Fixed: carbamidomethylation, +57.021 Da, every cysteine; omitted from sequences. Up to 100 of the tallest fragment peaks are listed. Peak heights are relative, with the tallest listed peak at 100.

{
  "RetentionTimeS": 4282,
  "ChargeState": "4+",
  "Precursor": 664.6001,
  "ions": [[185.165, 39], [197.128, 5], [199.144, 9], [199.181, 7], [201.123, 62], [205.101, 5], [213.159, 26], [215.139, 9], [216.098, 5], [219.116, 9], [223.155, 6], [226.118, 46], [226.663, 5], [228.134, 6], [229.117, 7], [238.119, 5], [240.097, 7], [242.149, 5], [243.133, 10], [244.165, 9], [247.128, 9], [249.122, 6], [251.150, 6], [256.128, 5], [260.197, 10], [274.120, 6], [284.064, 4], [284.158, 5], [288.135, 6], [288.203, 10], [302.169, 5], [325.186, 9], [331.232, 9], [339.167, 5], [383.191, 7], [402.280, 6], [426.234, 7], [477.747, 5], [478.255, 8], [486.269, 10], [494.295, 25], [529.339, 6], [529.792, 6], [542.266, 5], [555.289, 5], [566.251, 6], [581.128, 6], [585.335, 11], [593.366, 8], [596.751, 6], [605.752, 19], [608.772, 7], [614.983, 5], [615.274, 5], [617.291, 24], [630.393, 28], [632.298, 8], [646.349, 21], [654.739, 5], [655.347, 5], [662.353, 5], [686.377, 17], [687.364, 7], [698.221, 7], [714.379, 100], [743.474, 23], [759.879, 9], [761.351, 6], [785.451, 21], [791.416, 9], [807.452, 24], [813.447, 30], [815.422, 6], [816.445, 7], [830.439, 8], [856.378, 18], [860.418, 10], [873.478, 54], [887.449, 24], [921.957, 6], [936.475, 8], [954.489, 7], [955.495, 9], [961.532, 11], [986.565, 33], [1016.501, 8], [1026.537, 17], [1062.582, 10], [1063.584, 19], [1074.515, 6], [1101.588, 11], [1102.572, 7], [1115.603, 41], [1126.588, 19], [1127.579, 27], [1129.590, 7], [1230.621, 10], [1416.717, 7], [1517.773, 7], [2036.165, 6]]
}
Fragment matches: 402.280 (y3), 646.349 (y5), 816.445 (y7), 873.478 (y8), 986.565 (y9), 1101.588 (y10), 1230.621 (y11), 1416.717 (y12), 1517.773 (y13), 486.269 (b4), 585.335 (b5), 714.379 (b6), 813.447 (b7), 1026.537 (y18-H2O++), 785.451 (a7), 228.134 (internal-IGG), 325.186 (internal-VPQ), 426.234 (internal-PQVT)
Match: RETVVEVPQVTWEDIGGLEDVKR via the M+1 peak
Probability correct: 0.90
Other possibilities: none found
Modified residues: none | Molecular formula: C116H188N32O39 | From protein: Transitional endoplasmic reticulum ATPase (VCP, P55072) | Position in protein: 465-487 | Organism: Homo sapiens | Neutral mass: 2654.371 Da (M+1 peak)

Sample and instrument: The origin of the sample is Homo sapiens. Spectra were acquired by HCD fragmentation.